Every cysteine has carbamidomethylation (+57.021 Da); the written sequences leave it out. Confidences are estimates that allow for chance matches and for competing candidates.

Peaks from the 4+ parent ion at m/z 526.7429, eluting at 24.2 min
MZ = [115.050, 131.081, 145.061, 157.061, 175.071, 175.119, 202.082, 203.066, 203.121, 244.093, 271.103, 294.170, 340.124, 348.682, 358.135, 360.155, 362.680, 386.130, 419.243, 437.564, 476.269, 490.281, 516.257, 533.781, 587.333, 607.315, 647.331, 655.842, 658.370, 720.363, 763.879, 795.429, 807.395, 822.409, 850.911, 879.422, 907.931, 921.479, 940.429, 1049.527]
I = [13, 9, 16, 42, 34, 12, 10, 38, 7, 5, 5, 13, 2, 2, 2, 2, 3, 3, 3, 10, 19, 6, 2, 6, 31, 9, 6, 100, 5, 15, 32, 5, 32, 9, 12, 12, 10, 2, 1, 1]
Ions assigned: y1+ +R 175.119 | y3+ +ML 419.243 | y4+ +A 490.281 | y5+ +P 587.333 | y5++ 294.170 | y6+ +A 658.370 | y7+ +H 795.429 | y8++ +R 476.269 | y9++ +D 533.781 | y10++ +F 607.315 | y11++ +P 655.842 | y11+++ 437.564 | y12++ +E 720.363 | y13++ +S 763.879 | y14++ +S 807.395 | y15++ +S 850.911 | y16++ +G 879.422 | y17++ +G 907.931 | b2+ +SD 203.066 | y9-NH3+ 1049.527 | y11-NH3++ 647.331 | b5-H2O+ 386.130 | a2+ 175.071 | internal GG 115.050 | internal SG 145.061 | internal SGG 202.082 | internal PFD 360.155 | internal PFDR 516.257
Candidates:
  SDSGGSSSEPFDRHAPAMLR | secure
PTMs: none | Elemental formula: C86H134N28O32S | Error: -0.7 ppm | Share of listed intensity explained: 84% | Cleavages seen: 17 of 19 | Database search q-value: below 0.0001 | Protein: Protein PRRC2A (PRRC2A, P48634) | Residues: 759-778 | Species: Homo sapiens | Neutral mass: 2102.942 Da

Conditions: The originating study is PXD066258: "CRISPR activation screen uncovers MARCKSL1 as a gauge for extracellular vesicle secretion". This one is from Homo sapiens. The study asks how cells balance plasma membrane budding and late endosome fusion in extracellular vesicle release, following up a CRISPRa screen that identified MARCKSL1 as a regulator of CD63 surface display. These runs are gel bands from TurboID proximity biotinylation pull-downs used to find MARCKSL1 interaction partners in human cells. TurboID streptavidin pull-down gel bands; reduction, alkylation, in-gel trypsin digestion. The proteins were cleaved with trypsin. The data were collected using HCD fragmentation.